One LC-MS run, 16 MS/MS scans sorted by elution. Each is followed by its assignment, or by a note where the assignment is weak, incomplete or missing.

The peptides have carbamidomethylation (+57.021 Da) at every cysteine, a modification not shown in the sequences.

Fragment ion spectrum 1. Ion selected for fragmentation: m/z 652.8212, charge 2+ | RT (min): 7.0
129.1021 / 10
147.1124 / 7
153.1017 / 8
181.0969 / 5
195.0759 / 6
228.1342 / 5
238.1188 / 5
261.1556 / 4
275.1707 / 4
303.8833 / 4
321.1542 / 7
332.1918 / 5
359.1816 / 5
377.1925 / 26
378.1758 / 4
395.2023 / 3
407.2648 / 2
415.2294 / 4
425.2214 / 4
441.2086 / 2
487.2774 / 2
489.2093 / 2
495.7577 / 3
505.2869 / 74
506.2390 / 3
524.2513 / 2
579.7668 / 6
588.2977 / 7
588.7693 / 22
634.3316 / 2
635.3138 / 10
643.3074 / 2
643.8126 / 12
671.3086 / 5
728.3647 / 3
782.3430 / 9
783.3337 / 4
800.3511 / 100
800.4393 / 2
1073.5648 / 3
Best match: ENREVGDW(ox)RK
Probability correct: 40%
Measured neutral mass: 1303.628 Da
Peak annotations: 129.1021 is y1-H2O; 147.1124 is y1; 359.1816 is internal-W(ox)R; 487.2774 is y3-H2O; 505.2869 is y3; 579.7668 is b9++; 588.2977 is y9++; 643.8126 is p-H2O++; 782.3430 is b7-H2O; 800.3511 is b7

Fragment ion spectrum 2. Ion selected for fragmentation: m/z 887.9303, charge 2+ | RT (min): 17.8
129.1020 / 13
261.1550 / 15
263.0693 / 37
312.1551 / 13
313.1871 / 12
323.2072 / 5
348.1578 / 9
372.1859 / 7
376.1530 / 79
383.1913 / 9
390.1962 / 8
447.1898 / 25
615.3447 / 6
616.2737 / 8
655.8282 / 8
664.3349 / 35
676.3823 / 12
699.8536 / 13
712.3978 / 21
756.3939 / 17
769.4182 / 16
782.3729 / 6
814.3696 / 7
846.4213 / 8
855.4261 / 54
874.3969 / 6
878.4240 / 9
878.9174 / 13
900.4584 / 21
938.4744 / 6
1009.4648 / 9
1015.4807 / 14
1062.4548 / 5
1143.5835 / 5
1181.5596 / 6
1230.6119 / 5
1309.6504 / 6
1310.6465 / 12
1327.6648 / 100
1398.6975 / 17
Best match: M(ox)DLAPSKDMGPPKENK selected as M+1
Probability correct: 99%
Mods: oxidation on M1; Matched intensity: 93%; Bond coverage: 13 of 15; Organism: Homo sapiens; Measured neutral mass: 1773.846 Da (M+1 peak)
Peak annotations: 129.1020 is y1-H2O; 261.1550 is y2; 263.0693 is b2; 312.1551 is b3-CH4SO; 313.1871 is internal-PSK; 323.2072 is internal-PPK; 348.1578 is a3; 372.1859 is y3-H2O; 376.1530 is b3; 383.1913 is b4-CH4SO; 390.1962 is y3; 447.1898 is b4; 615.3447 is y5; 616.2737 is internal-PSKDMG; 655.8282 is y12-NH3++; 664.3349 is y12++; 699.8536 is y13++; 712.3978 is y6; 756.3939 is y14++; 769.4182 is y7; 814.3696 is b15++; 855.4261 is p-CH4SO++; 874.3969 is b8; 878.4240 is p-H2O++; 878.9174 is p-NH3++; 900.4584 is y8; 1015.4807 is y9; 1062.4548 is b10; 1143.5835 is y10; 1230.6119 is y11; 1309.6504 is y12-H2O; 1310.6465 is y12-NH3; 1327.6648 is y12; 1398.6975 is y13

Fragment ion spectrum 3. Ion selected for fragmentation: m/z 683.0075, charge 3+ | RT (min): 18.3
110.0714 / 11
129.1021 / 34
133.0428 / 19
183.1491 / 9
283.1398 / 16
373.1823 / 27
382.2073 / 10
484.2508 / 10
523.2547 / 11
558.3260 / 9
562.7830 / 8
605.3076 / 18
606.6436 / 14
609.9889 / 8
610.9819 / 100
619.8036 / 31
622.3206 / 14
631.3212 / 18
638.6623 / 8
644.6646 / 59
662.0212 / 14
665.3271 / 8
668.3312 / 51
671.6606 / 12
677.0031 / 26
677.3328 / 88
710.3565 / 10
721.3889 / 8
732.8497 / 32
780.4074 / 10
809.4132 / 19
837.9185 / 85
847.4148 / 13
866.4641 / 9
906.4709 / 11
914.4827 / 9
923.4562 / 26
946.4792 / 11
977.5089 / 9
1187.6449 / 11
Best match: TDRPLPENPYHSRPRPD
Probability correct: 90%
Mods: none; Matched intensity: 54%; Bond coverage: 6 of 16; Organism: Homo sapiens; Measured neutral mass: 2046.001 Da
Peak annotations: 110.0714 is H immonium; 373.1823 is b3; 484.2508 is y4; 562.7830 is y9++; 610.9819 is y15+++; 619.8036 is y10++; 677.0031 is p-H2O+++; 677.3328 is p-NH3+++; 710.3565 is y6-NH3; 732.8497 is y12++; 809.4132 is b7; 837.9185 is y14++; 847.4148 is y7-NH3; 923.4562 is b8

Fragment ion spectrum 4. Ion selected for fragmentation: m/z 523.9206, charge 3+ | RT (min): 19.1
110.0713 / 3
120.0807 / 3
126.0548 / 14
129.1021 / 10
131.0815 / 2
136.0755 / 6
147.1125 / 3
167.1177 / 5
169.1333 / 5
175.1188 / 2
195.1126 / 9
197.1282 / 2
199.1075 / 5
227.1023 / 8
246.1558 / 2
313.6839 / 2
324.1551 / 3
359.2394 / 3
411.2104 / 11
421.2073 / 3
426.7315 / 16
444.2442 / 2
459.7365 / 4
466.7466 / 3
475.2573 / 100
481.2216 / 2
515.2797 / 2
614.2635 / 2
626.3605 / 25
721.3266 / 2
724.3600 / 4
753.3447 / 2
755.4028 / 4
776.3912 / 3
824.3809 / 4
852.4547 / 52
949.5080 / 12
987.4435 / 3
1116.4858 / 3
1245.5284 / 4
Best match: KPVEEYAN(-nh3)CHLAR
Probability correct: 35%
Measured neutral mass: 1568.740 Da
Peak annotations: 110.0713 is H immonium; 136.0755 is Y immonium; 175.1188 is y1; 246.1558 is y2; 359.2394 is y3; 481.2216 is y12+++; 614.2635 is y10-H2O++; 721.3266 is y12++; 753.3447 is y6; 824.3809 is y7; 987.4435 is y8; 1116.4858 is y9; 1245.5284 is y10

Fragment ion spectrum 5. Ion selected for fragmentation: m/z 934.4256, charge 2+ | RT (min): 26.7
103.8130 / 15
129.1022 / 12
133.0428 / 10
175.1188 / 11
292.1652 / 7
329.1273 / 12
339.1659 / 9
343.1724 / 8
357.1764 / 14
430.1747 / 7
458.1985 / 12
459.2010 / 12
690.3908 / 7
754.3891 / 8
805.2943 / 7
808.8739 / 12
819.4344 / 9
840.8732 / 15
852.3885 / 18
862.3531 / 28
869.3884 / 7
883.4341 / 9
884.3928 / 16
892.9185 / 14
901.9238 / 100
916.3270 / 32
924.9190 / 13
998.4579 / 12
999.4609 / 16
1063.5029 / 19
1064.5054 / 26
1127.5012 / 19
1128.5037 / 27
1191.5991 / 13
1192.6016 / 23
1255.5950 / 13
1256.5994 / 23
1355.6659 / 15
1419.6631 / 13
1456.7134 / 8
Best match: VSCTYKEDEGLYM(ox)VR selected as M+2
Probability correct: 90%
Mods: oxidation on M13; Matched intensity: 41%; Bond coverage: 6 of 14; Organism: Homo sapiens; Measured neutral mass: 1866.837 Da (M+2 peak)
Peak annotations: 133.0428 is C(cam) immonium; 175.1188 is y1; 329.1273 is b3-H2O; 430.1747 is b4-H2O; 690.3908 is y6-CH4SO; 754.3891 is y6; 819.4344 is y7-CH4SO; 883.4341 is y7; 998.4579 is y8; 999.4609 is y8 iso1; 1063.5029 is y9-CH4SO; 1064.5054 is y9-CH4SO iso1; 1127.5012 is y9; 1128.5037 is y9 iso1; 1191.5991 is y10-CH4SO; 1192.6016 is y10-CH4SO iso1; 1255.5950 is y10; 1256.5994 is y10 iso1

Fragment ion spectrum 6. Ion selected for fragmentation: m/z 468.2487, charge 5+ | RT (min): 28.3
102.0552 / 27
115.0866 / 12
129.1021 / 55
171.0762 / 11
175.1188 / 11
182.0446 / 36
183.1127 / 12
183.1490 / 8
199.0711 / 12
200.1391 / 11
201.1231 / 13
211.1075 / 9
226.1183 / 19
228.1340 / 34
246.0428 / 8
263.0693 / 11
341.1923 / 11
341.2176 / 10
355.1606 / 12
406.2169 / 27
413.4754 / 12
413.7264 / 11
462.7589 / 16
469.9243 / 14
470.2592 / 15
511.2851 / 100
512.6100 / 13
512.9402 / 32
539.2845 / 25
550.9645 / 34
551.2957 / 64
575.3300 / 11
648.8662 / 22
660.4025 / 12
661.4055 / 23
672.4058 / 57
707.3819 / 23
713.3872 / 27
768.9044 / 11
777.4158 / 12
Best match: INLESEPQEFKPIGTAHNRR selected as M+1
Probability correct: 99%
Mods: none; Matched intensity: 57%; Bond coverage: 12 of 19; Measured neutral mass: 2336.207 Da (M+1 peak)
Peak annotations: 102.0552 is E immonium; 175.1188 is y1; 200.1391 is a2; 211.1075 is b2-NH3; 226.1183 is internal-PQ; 228.1340 is b2; 341.1923 is y9+++; 341.2176 is b3; 355.1606 is internal-EPQ; 406.2169 is y7++; 462.7589 is y8++; 470.2592 is b4; 511.2851 is y9++; 539.2845 is b5-H2O; 550.9645 is y14+++; 551.2957 is y14+++ iso1; 575.3300 is y10++; 648.8662 is y11++; 713.3872 is y12++; 768.9044 is y13-NH3++; 777.4158 is y13++

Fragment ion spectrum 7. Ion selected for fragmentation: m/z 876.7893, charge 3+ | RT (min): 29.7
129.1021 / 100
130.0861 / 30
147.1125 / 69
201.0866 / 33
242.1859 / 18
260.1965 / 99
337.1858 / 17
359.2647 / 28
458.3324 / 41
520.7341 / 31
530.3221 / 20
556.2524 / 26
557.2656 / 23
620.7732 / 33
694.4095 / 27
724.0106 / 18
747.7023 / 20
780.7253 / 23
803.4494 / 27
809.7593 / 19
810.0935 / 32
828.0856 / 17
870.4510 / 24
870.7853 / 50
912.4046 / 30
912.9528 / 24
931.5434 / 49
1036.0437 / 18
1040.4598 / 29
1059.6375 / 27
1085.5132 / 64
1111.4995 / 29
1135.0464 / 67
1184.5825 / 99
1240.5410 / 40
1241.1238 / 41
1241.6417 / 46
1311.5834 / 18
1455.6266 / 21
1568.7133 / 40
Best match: AEAERPEEQAEASGLKKETDVVLK selected as M+1
Probability correct: 99%
Mods: none; Matched intensity: 90%; Bond coverage: 15 of 23; Organism: Homo sapiens; Measured neutral mass: 2627.346 Da (M+1 peak)
Peak annotations: 129.1021 is y1-H2O; 130.0861 is y1-NH3; 147.1125 is y1; 201.0866 is b2; 242.1859 is y2-H2O; 260.1965 is y2; 359.2647 is y3; 458.3324 is y4; 520.7341 is b9++; 530.3221 is y9++; 556.2524 is b10++; 557.2656 is b5; 620.7732 is b11++; 694.4095 is y13++; 803.4494 is y7; 809.7593 is y22+++; 810.0935 is y22+++ iso1; 870.4510 is p-H2O+++; 870.7853 is p-NH3+++; 912.4046 is b8; 912.9528 is b17++; 931.5434 is y8; 1036.0437 is y19++; 1040.4598 is b9; 1059.6375 is y9; 1085.5132 is b20++; 1111.4995 is b10; 1135.0464 is b21++; 1184.5825 is b22++; 1240.5410 is b11; 1241.1238 is b23++; 1311.5834 is b12; 1455.6266 is b14; 1568.7133 is b15

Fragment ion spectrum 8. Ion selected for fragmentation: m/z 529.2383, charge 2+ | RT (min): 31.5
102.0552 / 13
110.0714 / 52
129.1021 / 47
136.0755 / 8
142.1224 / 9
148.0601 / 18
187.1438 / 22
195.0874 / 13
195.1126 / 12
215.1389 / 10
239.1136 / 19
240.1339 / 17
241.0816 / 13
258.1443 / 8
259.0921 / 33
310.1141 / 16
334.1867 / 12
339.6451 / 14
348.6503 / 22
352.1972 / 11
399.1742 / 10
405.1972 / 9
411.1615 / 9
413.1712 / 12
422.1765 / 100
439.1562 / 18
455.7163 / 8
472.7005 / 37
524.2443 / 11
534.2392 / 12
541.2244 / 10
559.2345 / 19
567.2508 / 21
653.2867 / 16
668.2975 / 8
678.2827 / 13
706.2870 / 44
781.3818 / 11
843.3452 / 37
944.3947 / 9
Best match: ITHGDEKEE
Probability correct: 90%
Mods: none; Matched intensity: 74%; Bond coverage: 7 of 8; Organism: Homo sapiens; Measured neutral mass: 1056.462 Da
Peak annotations: 102.0552 is E immonium; 110.0714 is H immonium; 148.0601 is y1; 187.1438 is a2; 195.0874 is internal-HG; 215.1389 is b2; 239.1136 is internal-TH; 240.1339 is internal-EK-H2O; 258.1443 is internal-EK; 259.0921 is y2-H2O; 310.1141 is internal-HGD; 334.1867 is b3-H2O; 352.1972 is b3; 405.1972 is y3; 411.1615 is internal-THGD; 413.1712 is y7-H2O++; 422.1765 is y7++; 439.1562 is internal-HGDE; 455.7163 is b8++; 472.7005 is y8++; 524.2443 is b5; 534.2392 is y4; 653.2867 is b6; 706.2870 is y6; 781.3818 is b7; 843.3452 is y7; 944.3947 is y8

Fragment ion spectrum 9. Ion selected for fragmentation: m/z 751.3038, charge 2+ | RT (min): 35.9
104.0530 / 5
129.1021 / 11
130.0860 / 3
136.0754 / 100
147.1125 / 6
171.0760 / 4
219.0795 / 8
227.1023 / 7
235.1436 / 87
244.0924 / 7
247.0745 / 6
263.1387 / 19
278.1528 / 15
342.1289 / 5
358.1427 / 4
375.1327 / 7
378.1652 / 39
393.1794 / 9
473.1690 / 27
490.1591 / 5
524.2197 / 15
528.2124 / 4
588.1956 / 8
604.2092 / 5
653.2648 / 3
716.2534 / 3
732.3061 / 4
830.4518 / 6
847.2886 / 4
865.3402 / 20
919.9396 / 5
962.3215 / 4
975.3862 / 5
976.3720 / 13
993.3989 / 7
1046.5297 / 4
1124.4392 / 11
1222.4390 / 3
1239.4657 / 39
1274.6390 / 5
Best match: YVN(deam)MQDPEMDMK
Probability correct: 99%
Mods: deamidation on N3; Matched intensity: 91%; Bond coverage: 9 of 11; Organism: Homo sapiens; Measured neutral mass: 1500.593 Da
Peak annotations: 104.0530 is M immonium; 129.1021 is y1-H2O; 130.0860 is y1-NH3; 136.0754 is Y immonium; 147.1125 is y1; 219.0795 is internal-N(deam)M-CO; 227.1023 is internal-PE; 235.1436 is a2; 244.0924 is internal-QD; 247.0745 is internal-N(deam)M; 263.1387 is b2; 278.1528 is y2; 342.1289 is internal-DPE; 358.1427 is internal-PEM; 375.1327 is internal-N(deam)MQ; 378.1652 is b3; 393.1794 is y3; 473.1690 is internal-DPEM; 490.1591 is internal-N(deam)MQD; 524.2197 is y4; 604.2092 is internal-PEMDM; 653.2648 is y5; 732.3061 is y6-H2O; 865.3402 is y7; 975.3862 is y8-H2O; 976.3720 is y8-NH3; 993.3989 is y8; 1124.4392 is y9; 1222.4390 is y10-NH3; 1239.4657 is y10

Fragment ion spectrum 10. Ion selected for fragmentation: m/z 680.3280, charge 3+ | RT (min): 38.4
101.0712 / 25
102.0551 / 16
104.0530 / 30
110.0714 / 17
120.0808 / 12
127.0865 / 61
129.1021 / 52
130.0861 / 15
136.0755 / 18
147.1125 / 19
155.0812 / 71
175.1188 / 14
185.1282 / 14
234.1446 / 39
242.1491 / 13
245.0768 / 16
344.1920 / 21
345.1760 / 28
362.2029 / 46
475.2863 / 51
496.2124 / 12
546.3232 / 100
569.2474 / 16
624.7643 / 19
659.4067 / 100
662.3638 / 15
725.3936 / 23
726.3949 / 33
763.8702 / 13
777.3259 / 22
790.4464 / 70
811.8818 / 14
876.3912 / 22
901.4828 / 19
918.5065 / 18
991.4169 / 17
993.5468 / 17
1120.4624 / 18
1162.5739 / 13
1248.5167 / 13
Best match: GPMSM(ox)KEVDEQMLAIQSK selected as M+1
Probability correct: 65%
Other contenders: GPM(ox)SMKEVDEQMLAIQSK selected as M+1 (35%)
The site of the modification is ambiguous.
Organism: Homo sapiens; Measured neutral mass: 2037.962 Da (M+1 peak)
Peak annotations, assuming the first: 101.0712 is Q immonium; 102.0551 is E immonium; 104.0530 is M immonium; 127.0865 is a2; 129.1021 is y1-H2O; 130.0861 is y1-NH3; 147.1125 is y1; 155.0812 is b2; 185.1282 is internal-LA; 234.1446 is y2; 242.1491 is internal-IQ; 245.0768 is internal-DE; 344.1920 is y3-H2O; 345.1760 is y3-NH3; 362.2029 is y3; 475.2863 is y4; 496.2124 is b9++; 546.3232 is y5; 624.7643 is b11++; 659.4067 is y6; 777.3259 is b7; 790.4464 is y7; 876.3912 is b8; 901.4828 is y8-NH3; 918.5065 is y8; 991.4169 is b9; 1120.4624 is b10; 1162.5739 is y10; 1248.5167 is b11

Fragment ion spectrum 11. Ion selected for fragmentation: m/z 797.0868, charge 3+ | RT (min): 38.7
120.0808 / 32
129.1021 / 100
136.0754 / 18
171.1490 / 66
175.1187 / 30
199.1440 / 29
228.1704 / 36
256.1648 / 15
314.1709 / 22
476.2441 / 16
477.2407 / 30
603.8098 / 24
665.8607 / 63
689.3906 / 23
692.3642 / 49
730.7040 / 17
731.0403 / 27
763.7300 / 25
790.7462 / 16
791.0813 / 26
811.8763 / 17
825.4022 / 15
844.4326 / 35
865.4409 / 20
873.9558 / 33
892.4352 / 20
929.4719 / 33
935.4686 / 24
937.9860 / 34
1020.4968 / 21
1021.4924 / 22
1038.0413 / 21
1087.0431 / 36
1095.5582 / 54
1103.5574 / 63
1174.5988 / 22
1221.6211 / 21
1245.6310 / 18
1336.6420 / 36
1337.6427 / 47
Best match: VVDSLQTSLDAETRSRNEVLR selected as M+1
Probability correct: 90%
Mods: none; Matched intensity: 48%; Bond coverage: 7 of 20; Organism: Homo sapiens; Measured neutral mass: 2388.239 Da (M+1 peak)
Peak annotations: 171.1490 is a2; 175.1187 is y1; 199.1440 is b2; 314.1709 is b3; 665.8607 is y11++; 692.3642 is y18+++; 730.7040 is y19+++; 731.0403 is y19+++ iso1; 763.7300 is y20+++; 790.7462 is p-H2O+++; 791.0813 is p-NH3+++; 865.4409 is y15-NH3++; 873.9558 is y15++; 929.4719 is y16-NH3++; 937.9860 is y16++; 1038.0413 is y18++; 1087.0431 is y19-NH3++; 1095.5582 is y19++

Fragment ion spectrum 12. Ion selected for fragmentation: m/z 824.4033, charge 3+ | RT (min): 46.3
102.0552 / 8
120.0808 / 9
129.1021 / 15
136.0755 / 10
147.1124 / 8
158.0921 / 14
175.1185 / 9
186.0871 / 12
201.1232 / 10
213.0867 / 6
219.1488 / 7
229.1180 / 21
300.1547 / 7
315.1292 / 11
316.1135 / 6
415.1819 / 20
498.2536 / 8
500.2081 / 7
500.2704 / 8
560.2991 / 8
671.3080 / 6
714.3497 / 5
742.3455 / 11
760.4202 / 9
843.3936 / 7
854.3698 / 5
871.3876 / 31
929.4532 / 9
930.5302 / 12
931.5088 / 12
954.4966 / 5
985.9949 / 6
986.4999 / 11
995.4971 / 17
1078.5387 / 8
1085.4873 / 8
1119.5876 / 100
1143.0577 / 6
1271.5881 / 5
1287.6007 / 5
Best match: NAENAIEALKEYEPEM(ox)GKVYR selected as M+1
Probability correct: 85%
Mods: oxidation on M16; Matched intensity: 30%; Bond coverage: 7 of 20; Measured neutral mass: 2470.188 Da (M+1 peak)
Peak annotations: 102.0552 is E immonium; 136.0755 is Y immonium; 158.0921 is a2; 175.1185 is y1; 186.0871 is b2; 315.1292 is b3; 498.2536 is y8++; 500.2081 is b5; 929.4532 is y15++; 985.9949 is y16++; 986.4999 is y16++ iso1; 995.4971 is y8; 1078.5387 is y18++; 1143.0577 is y19++; 1287.6007 is y10

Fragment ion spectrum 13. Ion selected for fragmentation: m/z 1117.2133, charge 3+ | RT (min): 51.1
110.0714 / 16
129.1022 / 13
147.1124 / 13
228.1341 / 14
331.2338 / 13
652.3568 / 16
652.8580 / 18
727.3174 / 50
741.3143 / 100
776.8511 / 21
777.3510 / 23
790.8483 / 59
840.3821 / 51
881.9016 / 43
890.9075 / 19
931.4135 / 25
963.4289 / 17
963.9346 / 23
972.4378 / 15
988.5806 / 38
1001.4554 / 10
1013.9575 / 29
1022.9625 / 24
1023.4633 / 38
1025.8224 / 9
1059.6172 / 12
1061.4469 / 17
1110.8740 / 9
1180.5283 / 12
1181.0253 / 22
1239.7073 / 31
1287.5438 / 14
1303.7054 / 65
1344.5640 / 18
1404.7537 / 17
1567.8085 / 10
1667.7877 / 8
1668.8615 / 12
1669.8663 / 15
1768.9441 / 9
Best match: VQLDCRECPEGHVVTYTPM(ox)APGNYLIAIK selected as M+2
Probability correct: 95%
Other contenders: VQLDCRECPEGHVVTYTP(ox)MAPGNYLIAIK selected as M+2 (5%)
The site of the modification is ambiguous.
Mods: oxidation on M19; Matched intensity: 84%; Bond coverage: 14 of 28; Organism: Homo sapiens; Measured neutral mass: 3348.618 Da (M+2 peak)
Peak annotations, assuming the first: 110.0714 is H immonium; 129.1022 is y1-H2O; 147.1124 is y1; 228.1341 is b2; 331.2338 is y3; 652.3568 is y12++; 652.8580 is y12++ iso1; 741.3143 is b12++; 790.8483 is b13++; 840.3821 is b14++; 881.9016 is b15-H2O++; 890.9075 is b15++; 963.4289 is b16-H2O++; 963.9346 is b16-H2O++ iso1; 972.4378 is b16++; 988.5806 is y9; 1013.9575 is b17-H2O++; 1022.9625 is b17++; 1023.4633 is b17++ iso1; 1059.6172 is y10; 1061.4469 is b8; 1110.8740 is p-NH3+++; 1180.5283 is b20++; 1181.0253 is b20++ iso1; 1239.7073 is y12-CH4SO; 1287.5438 is b10; 1303.7054 is y12; 1344.5640 is b11; 1404.7537 is y13; 1567.8085 is y14; 1668.8615 is y15; 1669.8663 is y15 iso1

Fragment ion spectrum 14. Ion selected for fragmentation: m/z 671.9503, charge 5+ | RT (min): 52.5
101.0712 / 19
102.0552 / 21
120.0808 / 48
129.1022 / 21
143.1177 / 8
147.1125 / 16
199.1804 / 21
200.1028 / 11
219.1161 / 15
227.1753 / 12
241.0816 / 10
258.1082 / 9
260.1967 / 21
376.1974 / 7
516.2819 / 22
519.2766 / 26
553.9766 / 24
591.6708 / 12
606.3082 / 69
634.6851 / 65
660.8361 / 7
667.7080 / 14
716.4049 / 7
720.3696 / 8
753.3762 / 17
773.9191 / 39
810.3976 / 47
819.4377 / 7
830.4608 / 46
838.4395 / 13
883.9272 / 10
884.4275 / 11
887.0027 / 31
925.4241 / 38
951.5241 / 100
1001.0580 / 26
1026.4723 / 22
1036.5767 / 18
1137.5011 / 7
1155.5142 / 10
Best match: LILKNENVDRHVDLLEVAQETDGFSGSDLK selected as M+1
Probability correct: 99%
Mods: none; Matched intensity: 90%; Bond coverage: 17 of 29; Organism: Homo sapiens; Measured neutral mass: 3354.715 Da (M+1 peak)
Peak annotations: 101.0712 is Q immonium; 102.0552 is E immonium; 120.0808 is F immonium; 129.1022 is y1-H2O; 147.1125 is y1; 199.1804 is a2; 200.1028 is internal-AQ; 227.1753 is b2; 258.1082 is internal-QE; 260.1967 is y2; 516.2819 is b13+++; 519.2766 is y5; 553.9766 is b14+++; 591.6708 is b15+++; 606.3082 is y6; 634.6851 is b16+++; 667.7080 is b17+++; 716.4049 is b12++; 753.3762 is y7; 773.9191 is b13++; 810.3976 is y8; 830.4608 is b14++; 887.0027 is b15++; 925.4241 is y9; 951.5241 is b16++; 1001.0580 is b17++; 1026.4723 is y10; 1036.5767 is b18++; 1137.5011 is y11-H2O; 1155.5142 is y11

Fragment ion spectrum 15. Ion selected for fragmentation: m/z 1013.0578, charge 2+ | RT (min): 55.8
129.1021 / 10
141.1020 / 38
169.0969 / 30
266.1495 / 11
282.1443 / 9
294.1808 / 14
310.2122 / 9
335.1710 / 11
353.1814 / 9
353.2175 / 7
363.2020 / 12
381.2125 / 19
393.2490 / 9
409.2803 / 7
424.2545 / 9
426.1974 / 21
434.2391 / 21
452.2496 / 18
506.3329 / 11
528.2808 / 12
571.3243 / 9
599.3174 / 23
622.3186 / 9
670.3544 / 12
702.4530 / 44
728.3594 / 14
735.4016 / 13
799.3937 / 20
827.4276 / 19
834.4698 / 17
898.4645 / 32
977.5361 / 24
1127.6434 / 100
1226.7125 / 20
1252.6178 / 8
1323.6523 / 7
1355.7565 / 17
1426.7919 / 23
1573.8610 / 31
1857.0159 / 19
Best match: APPSVFAEVPQAQ(deam)PVLVFK
Probability correct: 55%
Other contenders: APPSVFAEVPQ(deam)AQPVLVFK (40%)
The site of the modification is ambiguous.
Organism: Homo sapiens; Measured neutral mass: 2024.101 Da
Peak annotations, assuming the first: 129.1021 is y1-H2O; 141.1020 is a2; 169.0969 is b2; 266.1495 is b3; 282.1443 is internal-PPS; 294.1808 is y2; 310.2122 is internal-PVL; 335.1710 is b4-H2O; 353.1814 is b4; 381.2125 is internal-PPSV; 393.2490 is y3; 409.2803 is internal-PVLV; 424.2545 is a5; 426.1974 is internal-PQAQ(deam); 434.2391 is b5-H2O; 452.2496 is b5; 506.3329 is y4; 528.2808 is internal-PPSVF; 571.3243 is a6; 599.3174 is b6; 622.3186 is internal-PQAQ(deam)PV; 670.3544 is b7; 702.4530 is y6; 799.3937 is b8; 898.4645 is b9; 977.5361 is y18++; 1127.6434 is y10; 1226.7125 is y11; 1323.6523 is b13; 1355.7565 is y12; 1426.7919 is y13; 1573.8610 is y14; 1857.0159 is y17

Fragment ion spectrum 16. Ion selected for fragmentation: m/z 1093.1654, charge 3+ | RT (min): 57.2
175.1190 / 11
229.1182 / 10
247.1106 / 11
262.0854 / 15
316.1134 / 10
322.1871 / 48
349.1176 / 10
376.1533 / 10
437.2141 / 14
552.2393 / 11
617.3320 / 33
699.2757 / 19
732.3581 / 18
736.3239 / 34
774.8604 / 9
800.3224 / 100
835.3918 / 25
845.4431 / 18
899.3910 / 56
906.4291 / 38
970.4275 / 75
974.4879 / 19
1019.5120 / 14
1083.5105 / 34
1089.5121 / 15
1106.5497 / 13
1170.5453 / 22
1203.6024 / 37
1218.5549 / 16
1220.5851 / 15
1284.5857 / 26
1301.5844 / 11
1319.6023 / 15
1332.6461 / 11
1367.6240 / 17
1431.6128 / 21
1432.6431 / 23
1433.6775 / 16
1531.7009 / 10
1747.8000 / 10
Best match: KMDLIDLEDETIDAEVM(diox)NSLAVTM(ox)DDFR
Probability correct: 40%
Measured neutral mass: 3276.474 Da
Peak annotations: 175.1190 is y1; 229.1182 is internal-DL; 316.1134 is internal-DAE; 322.1871 is y2; 437.2141 is y3; 552.2393 is y4; 699.2757 is y5; 736.3239 is y6-CH4SO; 800.3224 is y6; 835.3918 is y7-CH4SO; 899.3910 is y7; 906.4291 is y8-CH4SO; 970.4275 is y8; 1019.5120 is y9-CH4SO; 1083.5105 is y9; 1106.5497 is y10-CH4SO; 1170.5453 is y10; 1220.5851 is y11-CH4SO; 1284.5857 is y11

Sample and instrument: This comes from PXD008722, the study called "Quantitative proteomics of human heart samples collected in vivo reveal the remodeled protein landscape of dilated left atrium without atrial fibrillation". The sample analysed here came from Homo sapiens. Conditions of this sample: material: right atrium biopsy; clinical group: mitral valve regurgitation; fraction: 3. Digestion enzyme: trypsin. Peptides were fragmented with HCD and the spectra were recorded on Q Exactive.